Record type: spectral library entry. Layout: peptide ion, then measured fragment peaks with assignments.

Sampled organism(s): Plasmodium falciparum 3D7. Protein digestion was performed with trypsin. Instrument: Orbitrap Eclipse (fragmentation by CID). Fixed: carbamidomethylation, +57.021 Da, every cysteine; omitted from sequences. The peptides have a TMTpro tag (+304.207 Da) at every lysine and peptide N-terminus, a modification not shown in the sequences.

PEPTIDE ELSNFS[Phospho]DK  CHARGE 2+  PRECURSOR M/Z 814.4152
(388.288 79)
(434.258 329) [b1]
(451.321 711) [y1]
(452.247 122)
(547.341 155) [b2]
(566.348 162) [y2]
(582.288 172)
(634.374 122) [b3]
(635.372 168) [y3-H3PO4]
(638.831 100)
(660.401 160)
(700.840 117)
(748.414 198) [b4]
(750.924 103)
(756.924 1000)
(771.729 120)
(774.443 75)
(774.934 363)
(778.397 75)
(781.624 129)
(781.872 176)
(782.108 79)
(782.428 334)
(782.759 95)
(783.442 103)
(784.884 82)
(785.881 132)
(786.125 603)
(786.375 562)
(790.140 88)
(790.395 462)
(790.645 588)
(805.912 130)
(806.939 77)
(841.908 107)
(885.423 218)
(895.485 81) [b5]
(896.486 193) [y5-H3PO4]
(903.487 158)
(934.411 231)
(941.964 137)
(964.509 74) [b6-H3PO4]
(965.508 204)
(983.513 110) [y6-H3PO4]
(984.515 227)
(989.524 80)
(990.954 146)
(1048.474 118)
(1079.535 206) [b7-H3PO4]
(1080.537 565)
(1096.596 94) [y7-H3PO4]
(1097.598 280)
(1098.561 92)
(1163.572 168)
(1178.513 194)
(1195.576 76)
(1276.652 79)
(1301.685 146)
(1358.714 101)
(1369.714 433)
(1370.714 495)
(1372.723 277)
(1375.729 394)
(1376.730 499)
Confidence in the match: 0.99

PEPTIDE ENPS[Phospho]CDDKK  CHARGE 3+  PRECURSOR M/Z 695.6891
(230.170 36)
(305.215 34) [whole tag]
(434.258 180) [b1]
(442.315 319) [y2++]
(451.321 101) [y1]
(491.312 33) [y3-NH3++]
(499.829 276) [y3++]
(539.870 47)
(540.873 89)
(548.301 290) [b2]
(633.026 29)
(637.358 111) [y5++]
(637.858 141) [y5++ M+1]
(637.908 94)
(642.352 54)
(642.600 53)
(646.855 186)
(647.104 222)
(647.401 69)
(648.029 31)
(651.357 75)
(651.607 33)
(654.035 32)
(657.026 37)
(669.033 47)
(669.370 229)
(671.348 420)
(671.599 515)
(672.370 29)
(674.678 50)
(685.866 54)
(686.368 77)
(714.375 63) [b4-H3PO4]
(720.395 196) [y7-H3PO4++]
(720.897 283) [y7-H3PO4++ M+1]
(723.488 26)
(727.501 26)
(768.897 62)
(769.391 120) [y7++]
(777.416 107) [y8-H3PO4++]
(777.917 170) [y8-H3PO4++ M+1]
(841.938 28)
(842.438 88)
(877.961 45)
(878.459 124)
(879.961 141)
(883.621 29) [y2]
(904.970 83)
(905.469 127)
(912.980 76)
(913.479 370)
(913.979 1000)
(916.983 803)
(927.468 30)
(927.976 42)
(928.475 58)
(962.468 30)
(962.970 93)
(989.434 117) [b6-H3PO4]
(1087.416 44) [b6]
(1104.459 133) [b7-H3PO4]
(1105.463 154) [b7-H3PO4 M+1]
(1202.435 42) [b7]
(1665.809 29)
Confidence in the match: 0.99

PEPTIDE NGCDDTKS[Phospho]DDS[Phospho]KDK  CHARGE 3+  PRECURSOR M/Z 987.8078
(419.259 11) [b1]
(451.321 54) [y1]
(534.340 29) [y4-H3PO4++]
(583.330 24) [y4++]
(591.855 14) [y5-H3PO4++]
(640.844 11) [y5++]
(700.362 21) [b7++]
(751.338 56) [b4]
(792.386 30) [b9-H3PO4++]
(841.379 31) [b9++]
(849.899 41) [b10-H3PO4++]
(853.744 12)
(866.364 63) [b5]
(898.888 25) [b10++]
(910.818 18)
(913.161 15)
(916.487 177)
(922.155 32)
(922.490 1000)
(928.494 89)
(929.982 10)
(938.479 12)
(938.979 39)
(943.143 13)
(943.473 24)
(999.543 40) [y9-H3PO4++]
(1008.069 23)
(1048.535 31) [y9++]
(1057.056 42) [y10-H3PO4++]
(1067.674 19) [y4-H3PO4]
(1106.044 30) [y10++]
(1149.553 15) [b12-H3PO4++]
(1158.075 36)
(1165.651 25) [y4]
(1167.082 12)
(1182.700 19) [y5-H3PO4]
(1198.559 14)
(1207.063 58) [b13-H3PO4++]
(1231.633 12)
(1256.053 34) [b13++]
(1280.669 18) [y5]
(1302.664 22)
(1305.669 31)
(1316.652 18)
(1343.146 13)
(1344.643 12)
(1351.653 21)
(1365.646 12)
(1399.709 12) [b7]
(1583.767 11) [b9-H3PO4]
(1698.782 12) [b10-H3PO4]
(1796.760 14) [b10]
Confidence in the match: 0.95

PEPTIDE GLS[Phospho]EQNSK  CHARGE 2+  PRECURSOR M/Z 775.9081
(230.170 39)
(305.214 56) [whole tag]
(362.236 130) [b1]
(388.288 44)
(447.325 44) [a2]
(451.321 193) [y1]
(475.320 175) [b2]
(492.347 31)
(538.353 200) [y2]
(544.342 216) [b3-H3PO4]
(642.319 25) [b3]
(652.395 194) [y3]
(673.385 240) [b4-H3PO4]
(703.911 25)
(704.409 27)
(705.390 74)
(708.908 48)
(709.402 82)
(711.915 126)
(717.914 766)
(718.409 1000)
(735.925 338)
(737.732 43)
(743.067 51)
(743.399 54)
(746.052 37)
(757.897 84)
(762.446 27) [y4-H2O]
(763.429 67) [y4-NH3]
(766.903 125) [p-H2O++]
(780.455 105) [y4]
(801.443 124) [b5-H3PO4]
(899.421 46) [b5]
(909.496 175) [y5]
(915.486 167) [b6-H3PO4]
(978.518 200) [y6-H3PO4]
(1002.518 134) [b7-H3PO4]
(1013.461 49) [b6]
(1020.530 57)
(1076.492 40) [y6]
(1082.481 33) [b7-H2O]
(1091.603 117) [y7-H3PO4]
(1148.623 138)
(1219.679 25)
(1220.657 99)
(1223.666 183)
(1273.684 33)
(1274.671 51)
(1275.678 55)
(1277.678 33)
(1279.694 43)
(1280.690 61)
(1290.702 147)
(1291.697 591)
(1292.694 610)
(1295.704 398)
(1297.711 665)
(1321.659 25)
(1322.688 26)
(1323.699 33)
(1325.711 33)
(1389.673 48)
(1393.688 36)
(1395.686 61)
Confidence in the match: 0.99